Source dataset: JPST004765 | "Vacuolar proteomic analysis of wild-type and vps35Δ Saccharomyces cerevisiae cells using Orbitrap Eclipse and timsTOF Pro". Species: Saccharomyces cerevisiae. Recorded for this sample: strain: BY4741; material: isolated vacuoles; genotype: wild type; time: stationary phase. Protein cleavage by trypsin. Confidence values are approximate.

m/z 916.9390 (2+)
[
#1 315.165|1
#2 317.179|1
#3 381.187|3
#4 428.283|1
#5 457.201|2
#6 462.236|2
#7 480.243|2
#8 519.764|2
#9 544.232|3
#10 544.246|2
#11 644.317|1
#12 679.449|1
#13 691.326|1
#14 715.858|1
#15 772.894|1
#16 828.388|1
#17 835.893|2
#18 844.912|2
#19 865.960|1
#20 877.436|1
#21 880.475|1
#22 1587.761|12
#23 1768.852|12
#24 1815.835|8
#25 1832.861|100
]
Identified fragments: 381.187 is y3 | 544.246 is y4 | 1587.761 is y13 | 844.912 is y14++ | 457.201 is b5 | 691.326 is b7 | 835.893 is y14-H2O++ | 1832.861 is p
Rank 1: SGTPNPHAELWVYSM[Oxidation]K
Confidence: 90%
PTMs: oxidation on M15; Elemental formula: C82H121N21O25S; Calculated mass: 1831.8563 Da; Backbone bonds with an ion: 6 of 15; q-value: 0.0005; Source protein: Dipeptidyl aminopeptidase B (DAP2, P18962); Position in protein: 297-312; Residues the ladder does not order: S1-G2, P4-N5, P6-H7, A8-V12, S14-K16